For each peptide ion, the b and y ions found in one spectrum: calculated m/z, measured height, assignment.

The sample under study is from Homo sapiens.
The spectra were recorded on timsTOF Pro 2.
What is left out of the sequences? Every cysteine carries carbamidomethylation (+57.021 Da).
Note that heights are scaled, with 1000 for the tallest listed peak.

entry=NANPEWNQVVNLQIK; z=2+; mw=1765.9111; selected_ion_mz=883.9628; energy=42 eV
peak_mz      intensity    assignment
1467.795     399          y12
1379.670     247          b12
1370.743     540          y11
1241.700     101          y10
1152.543     433          b10
1055.621     242          y9
1053.475     270          b9
954.406      281          b8
941.578      365          y8
826.348      444          b7
813.519      522          y7
714.451      416          y6
712.305      275          b6
615.382      1000         y5
526.226      360          b5
501.340      517          y4
397.183      596          b4
388.255      596          y3
300.130      494          b3
$$$$

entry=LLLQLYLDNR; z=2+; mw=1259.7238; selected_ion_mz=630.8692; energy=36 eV
peak_mz      intensity    assignment
1034.563     1000         y8
921.479      672          y7
793.420      528          y6
680.336      361          y5
517.273      522          y4
404.189      478          y3
227.175      328          b2
$$$$

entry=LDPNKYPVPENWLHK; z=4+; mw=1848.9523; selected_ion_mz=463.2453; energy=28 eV
peak_mz      intensity    assignment
1410.753     65           y11
1119.595     482          y9
923.473      777          y7
828.425      482          b7
826.421      669          y6
697.378      684          y5
462.240      525          y7 2+
397.256      647          y3
284.172      1000         y2
229.118      388          b2
$$$$

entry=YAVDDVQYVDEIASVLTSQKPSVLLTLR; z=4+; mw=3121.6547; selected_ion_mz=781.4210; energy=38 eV
peak_mz      intensity    assignment
1455.889     266          y13
1342.805     158          y12
1297.558     220          b11
1230.689     324          y22 2+
1168.516     374          b10
1166.660     361          y21 2+
1085.128     220          y20 2+
1053.489     187          b9
1035.594     427          y19 2+
1026.667     79           y9
978.080      320          y18 2+
954.420      623          b8
913.559      286          y17 2+
898.572      792          y8
857.017      568          y16 2+
821.499      1000         y15 2+
801.519      303          y7
791.357      249          b7
777.983      452          y14 2+
728.448      681          y13 2+
714.487      216          y6
671.906      432          y12 2+
663.298      203          b6
621.382      423          y11 2+
615.419      199          y5
564.230      444          b5
502.335      378          y4
449.790      378          y8 2+
235.108      432          b2
$$$$

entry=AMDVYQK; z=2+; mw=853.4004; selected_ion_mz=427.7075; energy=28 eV
peak_mz      intensity    assignment
783.371      456          y6
652.330      1000         y5
537.303      539          y4
438.235      494          y3
318.112      672          b3
275.171      417          y2
$$$$

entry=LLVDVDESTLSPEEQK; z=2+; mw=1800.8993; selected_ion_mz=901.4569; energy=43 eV
peak_mz      intensity    assignment
1575.738     81           y14
1476.670     142          y13
1361.643     265          y12
1262.575     312          y11
1172.604     104          b11
1147.548     242          y10
1085.573     254          b10
1018.505     435          y9
972.488      188          b9
931.473      750          y8
871.441      173          b8
830.425      185          y7
784.409      300          b7
717.341      923          y6
655.366      273          b6
630.309      1000         y5
540.339      531          b5
441.271      81           b4
404.214      315          y3
326.244      362          b3
275.171      489          y2
227.175      404          b2
$$$$

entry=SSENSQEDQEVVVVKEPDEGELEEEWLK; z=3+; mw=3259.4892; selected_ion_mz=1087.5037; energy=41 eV
peak_mz      intensity    assignment
1602.717     273          y13
1530.692     68           b14
1473.674     424          y12
1422.177     667          y24 2+
1378.661     311          y23 2+
1314.632     455          y22 2+
1261.595     250          y10
1250.110     682          y21 2+
1064.979     455          b19 2+
964.978      674          y16 2+
946.488      258          y7
915.444      629          y15 2+
894.418      455          b16 2+
877.317      591          b8
865.910      348          y14 2+
833.404      644          y6
762.290      553          b7
737.341      1000         y12 2+
633.247      303          b6
505.189      644          b5
260.197      515          y2
$$$$

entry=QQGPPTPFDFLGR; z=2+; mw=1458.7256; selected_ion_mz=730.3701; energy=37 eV
peak_mz      intensity    assignment
1228.600     242          b11
1203.616     323          y11
1146.594     81           y10
1049.542     463          y9
968.447      197          b9
952.489      193          y8
851.441      1000         y7
754.388      267          y6
609.299      193          b6
607.320      305          y5
508.251      232          b5
492.293      165          y4
411.199      361          b4
345.224      358          y3
314.146      109          b3
257.124      288          b2
232.140      565          y2
$$$$

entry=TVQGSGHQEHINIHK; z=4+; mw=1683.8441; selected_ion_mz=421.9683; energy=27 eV
peak_mz      intensity    assignment
890.484      731          y7
761.442      904          y6
701.347      596          b13 2+
678.842      961          y12 2+
624.383      702          y5
578.305      596          y9 2+
511.299      356          y4
284.172      1000         y2
$$$$

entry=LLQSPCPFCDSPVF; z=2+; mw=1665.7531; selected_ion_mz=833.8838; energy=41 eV
peak_mz      intensity    assignment
1501.681     144          b13
1312.534     164          y11
1305.560     259          b11
1225.502     204          y10
1218.528     216          b10
1128.449     227          y9
1103.501     207          b9
968.418      374          y8
943.471      253          b8
871.365      319          y7
796.402      190          b7
724.297      198          y6
699.349      1000         b6
564.266      109          y5
539.319      241          b5
449.239      193          y4
442.266      256          b4
362.207      842          y3
355.234      385          b3
265.155      190          y2
227.175      184          b2
$$$$

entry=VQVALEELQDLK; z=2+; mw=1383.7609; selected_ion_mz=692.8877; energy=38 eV
peak_mz      intensity    assignment
1285.700     156          y11
1157.641     495          y10
1125.579     31           b10
1058.573     1000         y9
987.536      206          y8
882.493      171          b8
874.452      458          y7
769.409      190          b7
745.409      807          y6
616.366      237          y5
511.324      283          b5
503.282      271          y4
398.240      290          b4
375.224      283          y3
327.203      203          b3
228.134      604          b2
$$$$

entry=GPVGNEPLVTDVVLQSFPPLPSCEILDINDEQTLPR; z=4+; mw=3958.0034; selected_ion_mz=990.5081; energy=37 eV
peak_mz      intensity    assignment
1598.316     68           y28 2+
1390.758     602          b14
1313.670     173          y11
1285.134     579          y22 2+
1277.674     323          b13
1200.585     218          y10
1178.605     429          b12
1177.589     699          y20 2+
1104.054     609          y19 2+
1085.559     519          y9
1079.537     677          b11
972.474      745          y8
964.510      444          b10
863.462      579          b9
858.432      481          y7
764.394      421          b8
743.405      474          y6
713.880      1000         y12 2+
614.362      308          y5
554.257      789          b6
543.283      68           y9 2+
486.741      541          y8 2+
429.719      745          y7 2+
385.256      647          y3
311.171      436          b4
272.172      940          y2
$$$$

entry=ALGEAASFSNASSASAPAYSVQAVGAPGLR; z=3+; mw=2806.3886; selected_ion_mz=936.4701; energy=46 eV
peak_mz      intensity    assignment
1422.650     475          b16
1385.754     208          y14
1288.701     59           y13
1217.664     100          y12
1104.556     195          y23 2+
1054.600     258          y11
1019.479     177          b11
967.568      403          y10
868.500      213          y9
851.450      448          y18 2+
747.367      262          b8
740.441      235          y8
728.899      339          y15 2+
693.380      1000         y14 2+
669.404      575          y7
600.299      484          b7
570.336      547          y6
513.314      312          y5
513.267      326          b6
442.277      303          y4
$$$$